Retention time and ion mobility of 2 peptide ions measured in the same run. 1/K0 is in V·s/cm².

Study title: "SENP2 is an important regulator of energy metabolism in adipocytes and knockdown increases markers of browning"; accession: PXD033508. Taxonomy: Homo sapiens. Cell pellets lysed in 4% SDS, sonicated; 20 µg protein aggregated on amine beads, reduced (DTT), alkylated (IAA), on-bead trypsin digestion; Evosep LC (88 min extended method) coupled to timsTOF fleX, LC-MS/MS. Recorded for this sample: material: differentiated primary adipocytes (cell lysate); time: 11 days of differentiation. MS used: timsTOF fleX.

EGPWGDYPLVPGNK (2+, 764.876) RT 46.5 min; 1/K0 = 0.999
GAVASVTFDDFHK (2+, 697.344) RT 28.7 min; 1/K0 = 0.983